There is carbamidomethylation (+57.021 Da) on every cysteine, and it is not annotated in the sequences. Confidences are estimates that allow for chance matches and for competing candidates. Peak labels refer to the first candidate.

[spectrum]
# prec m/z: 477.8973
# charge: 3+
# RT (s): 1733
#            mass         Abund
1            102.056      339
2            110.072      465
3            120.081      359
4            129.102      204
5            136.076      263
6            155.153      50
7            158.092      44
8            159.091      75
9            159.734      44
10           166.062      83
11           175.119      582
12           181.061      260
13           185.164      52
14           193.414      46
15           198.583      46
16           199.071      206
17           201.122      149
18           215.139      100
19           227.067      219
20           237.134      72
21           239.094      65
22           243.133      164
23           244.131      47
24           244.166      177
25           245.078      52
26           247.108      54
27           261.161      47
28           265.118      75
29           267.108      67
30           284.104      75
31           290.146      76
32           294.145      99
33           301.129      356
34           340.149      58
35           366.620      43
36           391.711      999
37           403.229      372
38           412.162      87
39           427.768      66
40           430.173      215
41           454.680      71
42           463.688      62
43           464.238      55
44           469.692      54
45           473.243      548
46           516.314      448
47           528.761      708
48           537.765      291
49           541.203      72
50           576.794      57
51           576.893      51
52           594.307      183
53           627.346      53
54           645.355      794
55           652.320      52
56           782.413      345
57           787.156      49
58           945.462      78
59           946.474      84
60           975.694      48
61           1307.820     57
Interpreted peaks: 175.12 y1, 290.15 y2, 403.23 y3, 516.31 y4, 645.36 y5, 782.41 y6, 391.71 y6^2, 473.24 y7^2, 537.77 y8^2, 594.31 y9^2, 245.08 b2, 158.09 y1-NH3, 627.35 y5-H2O, 464.24 y7-H2O^2, 528.76 y8-H2O^2, 227.07 b2-H2O, 340.15 b3-H2O, 102.06 a1, 215.14 internal-LE-CO, 243.13 internal-LE, 267.11 internal-HE, 301.13 internal-YH, 412.16 internal-EYH-H2O, 430.17 internal-EYH, 110.07 H immonium, 136.08 Y immonium
Call: EDLEYHELLDR
Posterior probability: 0.99
Formula: C62H94N16O23
Calculated monoisotopic mass: 1430.6678 Da
Bond coverage: 9 of 10
From protein: Oxysterol-binding protein 1 (OSBP, P22059)
Order not shown by the fragments: E1-D2

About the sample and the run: Organism: Homo sapiens. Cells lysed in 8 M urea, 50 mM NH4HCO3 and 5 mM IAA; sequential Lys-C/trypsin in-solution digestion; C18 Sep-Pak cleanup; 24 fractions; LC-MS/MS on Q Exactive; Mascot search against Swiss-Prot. Sample details: run type: fraction series; strain: Hep3B; material: cells; health: hepatocellular carcinoma; method: Q Exactive, data-dependent LC-MS/MS; fraction: fraction 18. The data were collected using HCD fragmentation.